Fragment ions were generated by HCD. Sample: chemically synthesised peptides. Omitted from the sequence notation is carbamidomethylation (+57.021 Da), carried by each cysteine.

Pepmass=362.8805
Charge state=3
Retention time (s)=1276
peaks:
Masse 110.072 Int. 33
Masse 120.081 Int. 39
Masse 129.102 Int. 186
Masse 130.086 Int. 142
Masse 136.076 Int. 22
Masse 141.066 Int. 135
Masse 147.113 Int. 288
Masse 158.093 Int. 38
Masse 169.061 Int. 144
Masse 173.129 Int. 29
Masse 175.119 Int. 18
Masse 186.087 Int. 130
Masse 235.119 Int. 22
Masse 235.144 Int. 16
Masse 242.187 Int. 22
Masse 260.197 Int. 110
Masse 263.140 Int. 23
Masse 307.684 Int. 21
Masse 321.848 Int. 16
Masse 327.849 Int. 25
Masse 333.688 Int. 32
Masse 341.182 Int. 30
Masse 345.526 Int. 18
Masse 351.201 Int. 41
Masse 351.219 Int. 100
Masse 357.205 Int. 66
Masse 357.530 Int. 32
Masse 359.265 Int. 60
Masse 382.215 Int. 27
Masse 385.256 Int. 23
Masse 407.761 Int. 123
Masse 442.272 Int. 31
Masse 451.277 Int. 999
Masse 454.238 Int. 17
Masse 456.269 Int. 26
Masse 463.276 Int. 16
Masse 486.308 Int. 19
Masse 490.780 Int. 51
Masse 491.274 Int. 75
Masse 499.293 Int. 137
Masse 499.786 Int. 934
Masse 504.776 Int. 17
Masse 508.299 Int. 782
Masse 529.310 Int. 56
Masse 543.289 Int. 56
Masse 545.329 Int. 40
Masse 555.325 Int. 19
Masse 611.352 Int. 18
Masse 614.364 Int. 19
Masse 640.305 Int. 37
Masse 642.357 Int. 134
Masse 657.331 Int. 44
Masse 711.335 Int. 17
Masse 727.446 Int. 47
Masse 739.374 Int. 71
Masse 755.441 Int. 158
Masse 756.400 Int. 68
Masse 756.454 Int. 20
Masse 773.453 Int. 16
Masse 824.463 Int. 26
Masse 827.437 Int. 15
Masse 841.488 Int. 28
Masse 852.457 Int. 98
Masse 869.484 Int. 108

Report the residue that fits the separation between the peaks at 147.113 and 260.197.
Here the gap is 113.084, a match for leucine or isoleucine (L/I) with its residue mass of 113.084.

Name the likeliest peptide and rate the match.
* ANSLRGEVLK - 0.99

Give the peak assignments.
129.10 [y1-H2O], 130.09 [y1-NH3], 147.11 [y1], 158.09 [a2], 169.06 [b2-NH3], 186.09 [b2], 242.19 [y2-H2O], 260.20 [y2], 263.14 [b5-NH3 2+], 351.22 [y6 2+], 357.21 [prec-NH3 3+], 359.27 [y3], 407.76 [y7 2+], 442.27 [y8-H2O 2+], 451.28 [y8 2+], 499.29 [y9-H2O 2+], 499.79 [y9-NH3 2+], 508.30 [y9 2+], 545.33 [y5], 827.44 [b8]

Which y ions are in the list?
y1, y2, y3, y5, y6, y7, y8 and y9.